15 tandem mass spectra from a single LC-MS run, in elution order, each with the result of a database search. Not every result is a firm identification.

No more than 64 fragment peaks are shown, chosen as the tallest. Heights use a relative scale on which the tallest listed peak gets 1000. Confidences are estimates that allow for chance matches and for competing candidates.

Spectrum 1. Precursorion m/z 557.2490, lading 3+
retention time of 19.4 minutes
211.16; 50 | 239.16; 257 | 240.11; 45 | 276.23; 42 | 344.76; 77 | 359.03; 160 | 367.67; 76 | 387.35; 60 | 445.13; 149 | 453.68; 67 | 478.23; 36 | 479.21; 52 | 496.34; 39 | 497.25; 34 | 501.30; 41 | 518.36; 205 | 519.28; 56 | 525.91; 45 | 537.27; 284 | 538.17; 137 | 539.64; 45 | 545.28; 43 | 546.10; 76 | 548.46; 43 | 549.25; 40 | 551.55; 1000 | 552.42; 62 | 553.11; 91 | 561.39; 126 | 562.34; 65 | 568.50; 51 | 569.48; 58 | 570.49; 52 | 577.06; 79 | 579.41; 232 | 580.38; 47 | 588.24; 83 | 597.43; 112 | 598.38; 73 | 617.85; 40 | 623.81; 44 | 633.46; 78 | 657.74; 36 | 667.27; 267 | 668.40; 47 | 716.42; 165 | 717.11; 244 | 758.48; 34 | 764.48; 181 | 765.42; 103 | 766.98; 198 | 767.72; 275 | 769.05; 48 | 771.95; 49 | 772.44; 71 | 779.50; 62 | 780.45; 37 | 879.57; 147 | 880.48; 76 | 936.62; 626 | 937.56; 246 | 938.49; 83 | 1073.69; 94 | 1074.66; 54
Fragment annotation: 276.23 is y2, 518.36 is y4, 633.46 is y5, 764.48 is y6, 879.57 is y7, 936.62 is y8, 1073.69 is y9, 537.27 is y9(2+), 588.24 is y10(2+), 667.27 is y12(2+), 766.98 is y14(2+), 239.16 is b2, 496.34 is b5, 597.43 is b6, 577.06 is b11(2+), 211.16 is a2, 445.13 is y12(3+) or b9-18(2+), 579.41 is b6-18 or y10-17(2+), 716.42 is y13(2+) or b7-18, 551.55 is precursor-18(3+), 765.42 is y6+i, 880.48 is y7+i, 937.56 is y8+i, 1074.66 is y9+i
Leading candidate: HTVSATHGDMDQNTR 0.99
Precursor mass error: -1.4 ppm
Order not fixed by the main ion series: S4-A5, Q12-N13, T14-R15

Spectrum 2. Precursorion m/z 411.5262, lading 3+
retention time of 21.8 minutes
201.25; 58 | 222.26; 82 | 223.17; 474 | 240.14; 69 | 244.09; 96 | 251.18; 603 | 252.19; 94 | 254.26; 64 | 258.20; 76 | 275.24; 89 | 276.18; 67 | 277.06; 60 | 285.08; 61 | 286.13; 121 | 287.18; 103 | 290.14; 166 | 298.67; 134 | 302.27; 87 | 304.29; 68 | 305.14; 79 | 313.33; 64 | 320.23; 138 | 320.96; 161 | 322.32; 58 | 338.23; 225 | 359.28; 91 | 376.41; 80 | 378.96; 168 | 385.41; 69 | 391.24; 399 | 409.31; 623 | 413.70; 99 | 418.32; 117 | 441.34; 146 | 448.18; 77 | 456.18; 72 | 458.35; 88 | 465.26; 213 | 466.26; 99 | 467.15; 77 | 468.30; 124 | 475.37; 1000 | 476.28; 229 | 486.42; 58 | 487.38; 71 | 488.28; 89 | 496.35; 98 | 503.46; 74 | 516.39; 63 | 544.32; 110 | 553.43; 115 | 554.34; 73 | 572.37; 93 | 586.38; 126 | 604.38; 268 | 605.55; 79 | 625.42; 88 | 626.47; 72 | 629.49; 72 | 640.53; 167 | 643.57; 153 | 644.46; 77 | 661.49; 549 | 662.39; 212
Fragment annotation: 304.29 is y2, 418.32 is y3, 475.37 is y4, 604.38 is y5, 661.49 is y6, 251.18 is b2, 338.23 is b3, 409.31 is b4, 572.37 is b5, 629.49 is b6, 465.26 is b9(2+), 320.23 is b3-18, 391.24 is b4-18, 223.17 is a2, 476.28 is y4+i, 605.55 is y5+i, 662.39 is y6+i
Leading candidate: HISAYGEGNER 0.99
Precursor mass error: -1.1 ppm
Order not fixed by the main ion series: H1-I2, E10-R11

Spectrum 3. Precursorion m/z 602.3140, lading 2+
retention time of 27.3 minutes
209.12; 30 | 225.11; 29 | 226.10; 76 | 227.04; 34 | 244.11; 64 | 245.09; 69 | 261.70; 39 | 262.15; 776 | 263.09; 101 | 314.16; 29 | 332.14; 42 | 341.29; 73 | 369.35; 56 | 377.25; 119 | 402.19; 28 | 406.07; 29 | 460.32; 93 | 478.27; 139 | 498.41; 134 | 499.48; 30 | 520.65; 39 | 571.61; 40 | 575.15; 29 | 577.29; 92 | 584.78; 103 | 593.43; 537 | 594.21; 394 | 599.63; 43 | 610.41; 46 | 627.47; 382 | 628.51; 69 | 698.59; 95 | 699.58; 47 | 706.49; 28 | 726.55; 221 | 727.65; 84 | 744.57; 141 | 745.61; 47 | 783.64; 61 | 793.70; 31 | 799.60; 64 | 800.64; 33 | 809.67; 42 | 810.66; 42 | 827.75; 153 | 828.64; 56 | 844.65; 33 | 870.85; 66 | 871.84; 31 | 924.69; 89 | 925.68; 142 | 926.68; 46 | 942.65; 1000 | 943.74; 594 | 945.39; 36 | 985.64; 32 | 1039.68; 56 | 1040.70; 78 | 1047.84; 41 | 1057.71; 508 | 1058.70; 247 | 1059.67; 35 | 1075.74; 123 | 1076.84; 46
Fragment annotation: no ion series assigned
Leading candidate: not identified

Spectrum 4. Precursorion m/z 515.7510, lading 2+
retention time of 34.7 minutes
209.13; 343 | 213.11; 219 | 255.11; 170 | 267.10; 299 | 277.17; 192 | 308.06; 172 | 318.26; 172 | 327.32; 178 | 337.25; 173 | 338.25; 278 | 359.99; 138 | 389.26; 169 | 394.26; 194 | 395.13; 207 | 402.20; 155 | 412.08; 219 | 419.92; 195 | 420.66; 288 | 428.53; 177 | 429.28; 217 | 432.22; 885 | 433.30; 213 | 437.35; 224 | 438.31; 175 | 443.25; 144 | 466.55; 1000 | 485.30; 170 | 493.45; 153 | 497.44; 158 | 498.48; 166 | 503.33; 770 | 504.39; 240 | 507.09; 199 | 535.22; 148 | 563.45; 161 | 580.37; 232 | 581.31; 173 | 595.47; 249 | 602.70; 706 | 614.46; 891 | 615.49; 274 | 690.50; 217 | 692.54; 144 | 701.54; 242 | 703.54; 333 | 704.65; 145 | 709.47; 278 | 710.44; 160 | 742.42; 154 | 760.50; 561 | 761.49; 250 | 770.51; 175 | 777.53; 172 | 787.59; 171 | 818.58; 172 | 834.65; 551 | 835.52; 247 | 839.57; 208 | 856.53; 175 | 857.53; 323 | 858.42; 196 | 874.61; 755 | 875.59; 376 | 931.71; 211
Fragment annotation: 432.22 is y3, 503.33 is y4, 602.70 is y5, 703.54 is y6, 760.50 is y7, 874.61 is y8, 429.28 is b5, 507.09 is precursor-18(2+), 433.30 is y3+i, 504.39 is y4+i, 704.65 is y6+i, 761.49 is y7+i, 875.59 is y8+i
Leading candidate: GVNGTVAHEF 0.99
Precursor mass error: -0.5 ppm
Order not fixed by the main ion series: G1-V2, H8-F10

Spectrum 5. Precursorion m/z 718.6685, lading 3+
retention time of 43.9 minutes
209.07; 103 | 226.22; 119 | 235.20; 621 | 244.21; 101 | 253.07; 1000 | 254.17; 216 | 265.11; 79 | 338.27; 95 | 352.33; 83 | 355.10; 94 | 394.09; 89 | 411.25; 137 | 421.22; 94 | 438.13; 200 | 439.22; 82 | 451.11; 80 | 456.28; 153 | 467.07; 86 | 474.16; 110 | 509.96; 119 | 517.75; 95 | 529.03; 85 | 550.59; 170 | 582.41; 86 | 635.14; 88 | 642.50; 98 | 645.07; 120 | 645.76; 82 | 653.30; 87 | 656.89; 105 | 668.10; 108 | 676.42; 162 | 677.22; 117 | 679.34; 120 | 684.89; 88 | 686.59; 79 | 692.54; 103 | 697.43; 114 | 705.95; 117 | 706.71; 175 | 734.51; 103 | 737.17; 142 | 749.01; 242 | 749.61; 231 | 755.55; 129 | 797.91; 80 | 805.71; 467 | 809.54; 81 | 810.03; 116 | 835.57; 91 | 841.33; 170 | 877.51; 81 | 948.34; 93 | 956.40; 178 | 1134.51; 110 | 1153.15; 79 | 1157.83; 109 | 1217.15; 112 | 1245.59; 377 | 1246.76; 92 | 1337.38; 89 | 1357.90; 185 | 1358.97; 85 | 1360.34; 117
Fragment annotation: 253.07 is y2, 352.33 is y3, 550.59 is y9(2+), 749.01 is y13(2+), 805.71 is y14(2+), 841.33 is y15(2+), 956.40 is y17(2+), 244.21 is b2, 474.16 is b4, 235.20 is y2-18, 355.10 is b3-18, 1134.51 is b11-18
Leading candidate: ENETALSGPRPM[Oxidation]EWSTVPH 0.70; or ENETALSGPRPMEW[Oxidation]STVPH 0.05

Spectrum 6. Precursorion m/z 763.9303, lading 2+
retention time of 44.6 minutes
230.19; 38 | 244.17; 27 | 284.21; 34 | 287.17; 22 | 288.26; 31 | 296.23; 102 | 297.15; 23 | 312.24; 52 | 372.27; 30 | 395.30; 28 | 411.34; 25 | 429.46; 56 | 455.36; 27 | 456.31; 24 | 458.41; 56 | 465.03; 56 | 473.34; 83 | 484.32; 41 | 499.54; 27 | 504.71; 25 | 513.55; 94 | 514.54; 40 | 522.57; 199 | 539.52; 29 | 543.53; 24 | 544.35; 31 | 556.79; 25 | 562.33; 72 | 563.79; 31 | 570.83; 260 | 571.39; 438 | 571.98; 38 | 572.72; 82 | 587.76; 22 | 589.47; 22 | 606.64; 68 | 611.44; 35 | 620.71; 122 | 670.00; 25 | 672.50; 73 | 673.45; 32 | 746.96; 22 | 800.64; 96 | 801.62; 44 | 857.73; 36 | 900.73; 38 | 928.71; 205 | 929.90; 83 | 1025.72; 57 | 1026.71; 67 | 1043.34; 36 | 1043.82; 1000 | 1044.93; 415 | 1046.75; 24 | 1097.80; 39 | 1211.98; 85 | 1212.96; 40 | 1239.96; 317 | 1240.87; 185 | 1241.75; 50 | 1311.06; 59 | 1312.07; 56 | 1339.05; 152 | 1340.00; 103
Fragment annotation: 288.26 is y3, 484.32 is y5, 458.41 is b4, 571.39 is b5, 672.50 is b6, 800.64 is b7, 857.73 is b8, 928.71 is b9, 1043.82 is b10, 522.57 is b10(2+), 570.83 is b11(2+), 1239.96 is b12, 620.71 is b12(2+), 1339.05 is b13, 1025.72 is b10-18, 1026.71 is b10-17, 513.55 is b10-18(2+), 230.19 is a2, 543.53 is a5, 900.73 is a9, 1211.98 is a12, 673.45 is b6+i, 801.62 is b7+i, 929.90 is b9+i, 1044.93 is b10+i, 1240.87 is b12+i, 1340.00 is b13+i
Leading candidate: RTTVITQGADPVVVA 0.99
Precursor mass error: -0.2 ppm
Order not fixed by the main ion series: R1-V4, V14-A15

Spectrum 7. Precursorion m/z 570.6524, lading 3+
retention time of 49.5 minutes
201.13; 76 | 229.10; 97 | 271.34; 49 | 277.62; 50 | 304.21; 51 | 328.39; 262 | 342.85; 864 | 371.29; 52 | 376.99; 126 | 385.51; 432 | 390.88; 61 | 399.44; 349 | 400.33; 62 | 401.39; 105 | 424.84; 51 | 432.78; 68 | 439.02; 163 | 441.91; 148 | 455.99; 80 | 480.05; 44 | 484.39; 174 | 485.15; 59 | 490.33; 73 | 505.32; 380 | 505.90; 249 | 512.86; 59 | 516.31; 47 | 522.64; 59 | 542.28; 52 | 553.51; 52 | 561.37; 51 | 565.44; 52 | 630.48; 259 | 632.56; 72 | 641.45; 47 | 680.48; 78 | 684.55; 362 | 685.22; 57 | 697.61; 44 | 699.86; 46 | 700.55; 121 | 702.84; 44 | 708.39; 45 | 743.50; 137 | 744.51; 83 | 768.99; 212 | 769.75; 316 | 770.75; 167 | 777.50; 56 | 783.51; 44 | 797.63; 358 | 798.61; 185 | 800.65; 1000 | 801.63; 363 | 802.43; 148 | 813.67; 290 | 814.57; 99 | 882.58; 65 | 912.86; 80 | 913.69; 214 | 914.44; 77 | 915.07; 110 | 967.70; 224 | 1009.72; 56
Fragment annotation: 797.63 is y15(2+), 328.39 is b3, 271.34 is y2-17
Leading candidate: DVIQGIERGDALPGLR picked at isotope +1 0.40

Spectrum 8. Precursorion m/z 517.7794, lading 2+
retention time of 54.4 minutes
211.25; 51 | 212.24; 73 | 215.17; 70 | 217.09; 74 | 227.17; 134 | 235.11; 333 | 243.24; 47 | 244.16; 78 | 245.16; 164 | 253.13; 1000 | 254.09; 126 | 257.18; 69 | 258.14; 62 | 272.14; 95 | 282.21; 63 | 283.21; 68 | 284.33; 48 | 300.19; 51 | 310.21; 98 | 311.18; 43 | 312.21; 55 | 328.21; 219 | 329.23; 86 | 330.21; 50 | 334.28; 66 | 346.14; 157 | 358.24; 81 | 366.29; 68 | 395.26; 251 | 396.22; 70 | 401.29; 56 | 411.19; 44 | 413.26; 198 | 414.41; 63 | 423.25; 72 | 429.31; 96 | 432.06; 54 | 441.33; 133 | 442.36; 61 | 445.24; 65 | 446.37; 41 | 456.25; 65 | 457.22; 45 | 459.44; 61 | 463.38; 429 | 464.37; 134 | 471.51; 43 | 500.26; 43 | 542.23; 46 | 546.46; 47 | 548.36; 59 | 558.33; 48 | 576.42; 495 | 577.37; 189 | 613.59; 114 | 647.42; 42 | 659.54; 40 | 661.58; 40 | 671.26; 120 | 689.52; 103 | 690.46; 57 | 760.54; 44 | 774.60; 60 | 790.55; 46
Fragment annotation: 253.13 is y2, 366.29 is y3, 463.38 is y4, 576.42 is y5, 689.52 is y6, 790.55 is y7, 245.16 is b2, 346.14 is b3, 235.11 is y2-18, 227.17 is b2-18, 328.21 is b3-18, 441.33 is b4-18, 217.09 is a2, 464.37 is y4+i, 577.37 is y5+i, 690.46 is y6+i
Leading candidate: EDTILPLPH 0.99
Precursor mass error: -0.2 ppm
Order not fixed by the main ion series: E1-D2, P8-H9

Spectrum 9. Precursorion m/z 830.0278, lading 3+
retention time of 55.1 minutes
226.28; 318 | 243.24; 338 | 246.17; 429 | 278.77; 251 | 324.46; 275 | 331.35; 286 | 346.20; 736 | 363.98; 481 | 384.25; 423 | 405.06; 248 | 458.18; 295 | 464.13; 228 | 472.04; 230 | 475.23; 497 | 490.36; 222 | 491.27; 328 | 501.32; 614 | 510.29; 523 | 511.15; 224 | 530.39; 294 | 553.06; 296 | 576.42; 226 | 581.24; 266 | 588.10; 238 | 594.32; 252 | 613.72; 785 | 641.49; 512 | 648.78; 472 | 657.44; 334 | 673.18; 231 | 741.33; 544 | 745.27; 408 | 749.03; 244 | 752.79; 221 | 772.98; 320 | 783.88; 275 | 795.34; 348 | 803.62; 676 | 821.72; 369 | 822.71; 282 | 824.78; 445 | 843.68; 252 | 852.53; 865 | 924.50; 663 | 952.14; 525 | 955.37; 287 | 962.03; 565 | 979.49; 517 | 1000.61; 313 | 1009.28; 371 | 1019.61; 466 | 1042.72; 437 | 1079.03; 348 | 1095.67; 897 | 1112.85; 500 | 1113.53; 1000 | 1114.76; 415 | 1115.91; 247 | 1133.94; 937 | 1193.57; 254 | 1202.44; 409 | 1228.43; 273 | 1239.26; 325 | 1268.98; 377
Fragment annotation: 1019.61 is y9, 510.29 is y9(2+), 745.27 is y13(2+), 346.20 is b3, 475.23 is b4, 1113.53 is b9, 613.72 is b10(2+), 783.88 is b13(2+), 458.18 is b4-17, 594.32 is a5
Leading candidate: M[Oxidation]PTEFFTENLENPTEEEATDK 0.70

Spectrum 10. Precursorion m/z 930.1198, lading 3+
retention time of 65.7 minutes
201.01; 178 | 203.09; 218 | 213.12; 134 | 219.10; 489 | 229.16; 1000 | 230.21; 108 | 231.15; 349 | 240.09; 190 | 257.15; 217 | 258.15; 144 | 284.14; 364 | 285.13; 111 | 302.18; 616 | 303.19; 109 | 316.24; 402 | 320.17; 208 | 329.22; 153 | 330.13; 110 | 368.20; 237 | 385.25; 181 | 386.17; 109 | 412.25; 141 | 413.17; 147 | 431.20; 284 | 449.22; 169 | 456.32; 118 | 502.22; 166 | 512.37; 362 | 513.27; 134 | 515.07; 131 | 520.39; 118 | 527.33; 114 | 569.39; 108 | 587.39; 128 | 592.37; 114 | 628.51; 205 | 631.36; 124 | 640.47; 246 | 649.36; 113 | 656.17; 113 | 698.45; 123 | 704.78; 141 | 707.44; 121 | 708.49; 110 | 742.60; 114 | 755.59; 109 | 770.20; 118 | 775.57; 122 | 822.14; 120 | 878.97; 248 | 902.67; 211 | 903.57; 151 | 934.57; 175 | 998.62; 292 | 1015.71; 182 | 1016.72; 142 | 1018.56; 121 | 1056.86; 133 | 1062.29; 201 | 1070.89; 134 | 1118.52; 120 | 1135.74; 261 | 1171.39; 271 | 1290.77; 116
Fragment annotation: no ion series assigned
Leading candidate: no peptide assigned

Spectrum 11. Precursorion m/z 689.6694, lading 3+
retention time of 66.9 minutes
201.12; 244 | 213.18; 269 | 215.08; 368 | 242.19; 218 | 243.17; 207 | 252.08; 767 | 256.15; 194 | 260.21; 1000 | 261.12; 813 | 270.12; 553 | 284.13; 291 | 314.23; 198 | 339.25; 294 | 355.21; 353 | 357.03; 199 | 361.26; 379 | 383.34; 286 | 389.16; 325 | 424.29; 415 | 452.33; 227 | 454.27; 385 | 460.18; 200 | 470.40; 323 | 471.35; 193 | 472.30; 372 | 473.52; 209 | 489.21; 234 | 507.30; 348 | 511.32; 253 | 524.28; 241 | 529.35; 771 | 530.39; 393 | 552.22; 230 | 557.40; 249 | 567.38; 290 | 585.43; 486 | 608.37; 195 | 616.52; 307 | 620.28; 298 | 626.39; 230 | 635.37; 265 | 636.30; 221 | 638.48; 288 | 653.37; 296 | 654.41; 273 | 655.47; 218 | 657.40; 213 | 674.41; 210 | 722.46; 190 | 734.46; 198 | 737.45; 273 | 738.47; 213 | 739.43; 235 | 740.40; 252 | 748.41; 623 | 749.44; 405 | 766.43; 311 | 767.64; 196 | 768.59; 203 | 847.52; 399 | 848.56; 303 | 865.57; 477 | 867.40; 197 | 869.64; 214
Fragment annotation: 361.26 is y3, 529.35 is y5, 616.52 is y6, 389.16 is b4, 552.22 is b5, 653.37 is b6, 766.43 is b7, 865.57 is b8, 511.32 is y5-18, 635.37 is b6-18, 748.41 is b7-18, 847.52 is b8-18, 524.28 is a5, 242.19 is b3-18 or y2-18, 260.21 is y2 or b3
Leading candidate: GAMEYTIVVAETADSPATLQ 0.90
Precursor mass error: -0.7 ppm
Protein's organism: Arabidopsis thaliana
Order not fixed by the main ion series: G1-E4, V9-D14, P16-A17, T18-Q20

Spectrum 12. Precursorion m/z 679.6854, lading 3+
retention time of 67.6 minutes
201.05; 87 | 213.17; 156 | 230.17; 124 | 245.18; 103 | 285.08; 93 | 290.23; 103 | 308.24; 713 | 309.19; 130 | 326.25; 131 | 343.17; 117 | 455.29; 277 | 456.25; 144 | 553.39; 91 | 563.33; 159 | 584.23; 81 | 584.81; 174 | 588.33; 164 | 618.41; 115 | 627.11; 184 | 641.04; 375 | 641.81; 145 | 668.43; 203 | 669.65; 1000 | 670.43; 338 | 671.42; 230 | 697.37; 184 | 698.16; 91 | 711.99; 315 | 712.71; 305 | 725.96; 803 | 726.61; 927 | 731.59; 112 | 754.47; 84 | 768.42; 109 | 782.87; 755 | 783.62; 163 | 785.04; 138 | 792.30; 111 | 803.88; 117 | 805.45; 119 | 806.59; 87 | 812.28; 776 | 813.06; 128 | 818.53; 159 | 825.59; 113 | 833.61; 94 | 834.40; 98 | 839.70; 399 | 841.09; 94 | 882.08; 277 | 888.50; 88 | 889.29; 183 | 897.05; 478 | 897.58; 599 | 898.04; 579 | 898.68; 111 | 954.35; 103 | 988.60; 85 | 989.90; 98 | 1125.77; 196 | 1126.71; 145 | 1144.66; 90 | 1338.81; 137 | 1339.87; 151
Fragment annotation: 245.18 is y2, 792.30 is y13(2+), 308.24 is b3, 455.29 is b4, 618.41 is b5, 731.59 is b6, 988.60 is b8, 1125.77 is b9, 563.33 is b9(2+), 669.65 is b11(2+), 725.96 is b12(2+), 782.87 is b13(2+), 839.70 is b14(2+), 897.05 is b15(2+), 290.23 is b3-18, 1126.71 is b9+i
Leading candidate: AVHFYLQEHPDIINDLL 0.99
Precursor mass error: -1.2 ppm
Order not fixed by the main ion series: A1-H3, Q7-E8, P10-D11

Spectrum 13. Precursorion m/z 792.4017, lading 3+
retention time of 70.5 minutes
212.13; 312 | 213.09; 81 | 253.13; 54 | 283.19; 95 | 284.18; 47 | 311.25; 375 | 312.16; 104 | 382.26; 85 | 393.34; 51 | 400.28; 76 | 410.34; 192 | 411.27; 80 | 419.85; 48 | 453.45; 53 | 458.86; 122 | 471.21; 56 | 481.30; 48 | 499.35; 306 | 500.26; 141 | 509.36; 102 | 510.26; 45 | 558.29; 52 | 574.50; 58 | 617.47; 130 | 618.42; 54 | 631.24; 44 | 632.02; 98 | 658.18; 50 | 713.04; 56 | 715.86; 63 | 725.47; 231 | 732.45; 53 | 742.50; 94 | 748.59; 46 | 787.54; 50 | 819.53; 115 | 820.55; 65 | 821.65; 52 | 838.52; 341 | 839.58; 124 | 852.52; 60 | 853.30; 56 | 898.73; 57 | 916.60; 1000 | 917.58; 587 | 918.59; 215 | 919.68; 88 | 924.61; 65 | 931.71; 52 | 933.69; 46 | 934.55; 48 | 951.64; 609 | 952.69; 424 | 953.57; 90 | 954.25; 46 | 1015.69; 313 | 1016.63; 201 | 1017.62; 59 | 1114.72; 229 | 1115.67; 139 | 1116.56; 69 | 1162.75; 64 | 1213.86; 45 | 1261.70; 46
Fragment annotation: 617.47 is y5, 732.45 is y6, 819.53 is y7, 410.34 is y7(2+), 916.60 is y8, 458.86 is y8(2+), 1015.69 is y9, 1114.72 is y10, 1213.86 is y11, 713.04 is y13(2+), 253.13 is b2, 400.28 is b3, 499.35 is b4, 725.47 is b6, 838.52 is b7, 419.85 is b7(2+), 951.64 is b8, 1162.75 is b10, 1261.70 is b11, 382.26 is b3-18, 481.30 is b4-18, 933.69 is b8-18, 618.42 is y5+i, 839.58 is b7+i, 917.58 is y8+i, 952.69 is b8+i, 1016.63 is y9+i, 1115.67 is y10+i
Leading candidate: HDFVPELIPNVVVPSDMD[Dehydrated]ELK 0.50; or HDFVPELIPNVVVPSDMDE[Dehydrated]LK 0.25; or HDFVPELIPNVVVPSD[Dehydrated]MDELK 0.05

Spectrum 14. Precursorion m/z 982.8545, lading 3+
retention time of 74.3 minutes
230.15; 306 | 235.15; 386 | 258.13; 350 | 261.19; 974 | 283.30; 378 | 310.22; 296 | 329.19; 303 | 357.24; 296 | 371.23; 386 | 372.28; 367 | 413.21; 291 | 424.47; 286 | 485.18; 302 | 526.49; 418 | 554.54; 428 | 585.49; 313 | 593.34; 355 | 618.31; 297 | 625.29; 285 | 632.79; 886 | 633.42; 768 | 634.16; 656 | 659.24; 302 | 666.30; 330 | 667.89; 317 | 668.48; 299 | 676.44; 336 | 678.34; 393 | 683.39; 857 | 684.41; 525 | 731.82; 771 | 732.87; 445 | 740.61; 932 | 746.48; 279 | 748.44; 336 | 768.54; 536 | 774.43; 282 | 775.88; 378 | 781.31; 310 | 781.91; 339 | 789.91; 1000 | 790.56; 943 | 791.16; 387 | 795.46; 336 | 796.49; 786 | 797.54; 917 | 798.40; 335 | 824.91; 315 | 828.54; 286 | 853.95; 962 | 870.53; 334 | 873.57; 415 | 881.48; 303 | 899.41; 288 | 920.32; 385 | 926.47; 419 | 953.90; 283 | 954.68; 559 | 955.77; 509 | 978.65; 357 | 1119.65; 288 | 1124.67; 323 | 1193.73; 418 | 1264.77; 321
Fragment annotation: 261.19 is y2, 683.39 is b6, 796.49 is b7, 1193.73 is b11, 1264.77 is b12, 676.44 is b13(2+), 740.61 is b14(2+), 789.91 is b15(2+), 310.22 is b3-18
Leading candidate: RGNILELGPENASQVILSNPVLNEGALE 0.90
Precursor mass error: -1.4 ppm
Order not fixed by the main ion series: R1-E6, G8-N11, I16-A26, L27-E28

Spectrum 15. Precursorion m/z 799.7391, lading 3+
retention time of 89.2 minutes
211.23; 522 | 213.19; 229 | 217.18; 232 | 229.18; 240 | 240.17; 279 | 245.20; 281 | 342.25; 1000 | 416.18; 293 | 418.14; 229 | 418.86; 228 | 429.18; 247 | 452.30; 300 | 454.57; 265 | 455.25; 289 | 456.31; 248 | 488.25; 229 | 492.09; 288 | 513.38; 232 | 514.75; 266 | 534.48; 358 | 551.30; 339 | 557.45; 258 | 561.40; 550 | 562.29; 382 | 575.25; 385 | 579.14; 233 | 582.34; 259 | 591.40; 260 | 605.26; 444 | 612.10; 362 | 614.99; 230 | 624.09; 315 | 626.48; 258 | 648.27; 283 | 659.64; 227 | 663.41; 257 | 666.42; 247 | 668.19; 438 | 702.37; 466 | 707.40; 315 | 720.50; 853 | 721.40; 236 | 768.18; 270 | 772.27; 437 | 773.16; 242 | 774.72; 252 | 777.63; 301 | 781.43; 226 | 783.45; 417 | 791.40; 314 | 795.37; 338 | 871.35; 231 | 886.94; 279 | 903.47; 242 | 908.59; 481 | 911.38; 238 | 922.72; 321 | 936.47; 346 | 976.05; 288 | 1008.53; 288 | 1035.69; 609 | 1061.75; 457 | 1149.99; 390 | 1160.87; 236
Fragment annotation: 245.20 is y2, 342.25 is y3, 455.25 is y4, 903.47 is y8, 1061.75 is y10, 1160.87 is y11, 492.09 is b5, 795.37 is b8, 908.59 is b9, 605.26 is b6-18
Leading candidate: DAM[Oxidation]GTMDGIIDTVSATHPLLPLL 0.75; or DAMGTM[Oxidation]DGIIDTVSATHPLLPLL 0.10

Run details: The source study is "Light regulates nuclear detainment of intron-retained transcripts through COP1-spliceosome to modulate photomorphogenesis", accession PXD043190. The sample is from Arabidopsis thaliana. Recorded for this sample: genotype: DCS4 overexpression (Flag tag); treatment: immunoprecipitation bait DCS4 (Flag tag). Digest: trypsin. Setup: Orbitrap Fusion, HCD. Fragment m/z values are accurate only to about 0.5.